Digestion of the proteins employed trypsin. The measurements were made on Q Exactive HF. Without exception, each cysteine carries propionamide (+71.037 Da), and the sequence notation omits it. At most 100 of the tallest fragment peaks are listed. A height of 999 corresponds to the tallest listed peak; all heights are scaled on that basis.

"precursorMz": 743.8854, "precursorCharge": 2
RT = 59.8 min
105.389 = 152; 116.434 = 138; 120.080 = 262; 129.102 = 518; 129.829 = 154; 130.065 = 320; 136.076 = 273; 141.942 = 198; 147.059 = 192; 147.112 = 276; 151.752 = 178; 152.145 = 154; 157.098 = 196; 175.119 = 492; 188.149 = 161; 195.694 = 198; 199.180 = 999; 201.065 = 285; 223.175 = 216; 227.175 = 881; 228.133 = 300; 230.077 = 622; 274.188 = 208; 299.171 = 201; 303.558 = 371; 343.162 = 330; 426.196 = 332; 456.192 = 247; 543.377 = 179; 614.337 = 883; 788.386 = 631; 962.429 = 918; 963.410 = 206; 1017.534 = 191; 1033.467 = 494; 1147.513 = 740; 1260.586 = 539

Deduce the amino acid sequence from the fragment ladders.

For precursor m/z 743.8854 and charge 2+: neutral mass 1485.756 Da.

y series from the C-terminal end, starting value H2O + H+ (19.018):
y1 175.119: +156.101 = R
y2 274.188: +99.069 = V
y ion 614.337: +340.149 = residues left unassigned
y ion 788.386: +174.049 = C(+71.04)
y ion 962.429: +174.043 = C(+71.04)
y ion 1033.467: +71.038 = A
y ion 1147.513: +114.046 = N
y ion 1260.586: +113.073 = L/I
Remaining mass between the last y ion and MH+: 226.18 = perhaps L/I + L/I

Sequence with mass gaps: <gap 226.18>LNACC<gap 340.149>VR. I and L are not distinguished.

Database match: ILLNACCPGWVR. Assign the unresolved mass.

226.18 Da is IL, whose residues add up to 226.168.
340.149 Da is PGW, whose residues add up to 340.154.
Whole peptide: calculated 1485.758 Da, measured 1485.756.

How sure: high, 99%
Marked peaks: 175.119: y1, 199.180: a2, 227.175: b2, 228.133: internal LN, 274.188: y2, 299.171: internal LNA, 614.337: y5, 788.386: y6, 962.429: y7, 1033.467: y8, 1147.513: y9, 1260.586: y10